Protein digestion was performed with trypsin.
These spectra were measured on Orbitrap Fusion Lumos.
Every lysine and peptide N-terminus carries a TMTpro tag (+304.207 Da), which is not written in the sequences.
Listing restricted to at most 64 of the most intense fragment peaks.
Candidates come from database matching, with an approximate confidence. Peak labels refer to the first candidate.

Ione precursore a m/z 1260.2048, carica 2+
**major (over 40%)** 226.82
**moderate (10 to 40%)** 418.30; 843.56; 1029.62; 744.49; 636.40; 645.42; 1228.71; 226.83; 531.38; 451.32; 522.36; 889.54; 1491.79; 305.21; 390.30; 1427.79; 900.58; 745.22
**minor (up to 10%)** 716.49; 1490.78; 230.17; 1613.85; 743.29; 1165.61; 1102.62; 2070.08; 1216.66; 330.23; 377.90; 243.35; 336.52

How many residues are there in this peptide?
Peptide length = 18 residues.

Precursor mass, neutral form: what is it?
Subtract 1.00728 from the m/z and multiply the result by 2: 2518.395 Da.

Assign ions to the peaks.
305.21 [intact tag]; 390.30 [a1+]; 418.30 [b1+]; 451.32 [y1+]; 522.36 [y2+]; 531.38 [b2+]; 636.40 [y3+]; 645.42 [b3+]; 716.49 [a4+]; 744.49 [b4+]; 843.56 [b5+]; 889.54 [y6+]; 900.58 [b6+]; 1029.62 [b7+]; 1165.61 [y8+]; 1490.78 [y11+]; 1613.85 [b12-NH3+]

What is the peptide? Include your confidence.
IINVVGEPIDEM(+15.99)GPVNAK
Reliability: 99%

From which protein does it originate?
ATP synthase subunit beta (atpD, Q6MGM7), residues 93 to 110.

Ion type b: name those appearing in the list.
b1, b2, b3, b4, b5, b6 and b7.